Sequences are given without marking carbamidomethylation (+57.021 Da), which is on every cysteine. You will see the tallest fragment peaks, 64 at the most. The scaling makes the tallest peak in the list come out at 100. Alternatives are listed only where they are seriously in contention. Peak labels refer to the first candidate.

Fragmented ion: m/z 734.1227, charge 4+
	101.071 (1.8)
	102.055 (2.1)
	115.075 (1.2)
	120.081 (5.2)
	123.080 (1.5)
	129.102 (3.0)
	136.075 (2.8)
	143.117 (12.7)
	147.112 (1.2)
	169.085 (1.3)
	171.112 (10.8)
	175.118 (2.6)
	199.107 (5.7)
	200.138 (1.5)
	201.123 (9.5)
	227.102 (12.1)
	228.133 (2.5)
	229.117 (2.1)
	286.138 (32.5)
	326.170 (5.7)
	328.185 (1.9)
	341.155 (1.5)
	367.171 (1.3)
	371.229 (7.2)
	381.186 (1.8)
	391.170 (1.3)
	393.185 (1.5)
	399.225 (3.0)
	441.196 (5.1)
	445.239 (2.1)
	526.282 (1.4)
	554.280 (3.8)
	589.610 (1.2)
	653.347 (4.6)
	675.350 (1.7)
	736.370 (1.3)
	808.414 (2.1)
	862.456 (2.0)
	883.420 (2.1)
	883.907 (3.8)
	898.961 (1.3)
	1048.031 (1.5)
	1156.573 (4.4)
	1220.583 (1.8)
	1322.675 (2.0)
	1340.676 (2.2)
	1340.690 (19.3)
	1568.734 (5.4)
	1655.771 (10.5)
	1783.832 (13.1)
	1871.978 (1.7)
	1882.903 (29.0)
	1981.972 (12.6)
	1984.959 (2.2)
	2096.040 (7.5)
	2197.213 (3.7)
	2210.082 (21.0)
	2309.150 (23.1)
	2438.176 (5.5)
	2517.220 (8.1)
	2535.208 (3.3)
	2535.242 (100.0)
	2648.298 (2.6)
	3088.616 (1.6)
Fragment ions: none
Plausible peptides: no confident match
Neutral mass: 2932.462 Da

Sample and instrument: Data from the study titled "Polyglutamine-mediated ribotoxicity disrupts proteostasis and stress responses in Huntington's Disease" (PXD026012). Species listed for the study: Homo sapiens and Mus musculus. Experimental condition: method: HCD, Orbitrap MS/MS peak list (MaxQuant). Digestion: trypsin. Charge deconvolution was applied to those fragments whose charge was readable.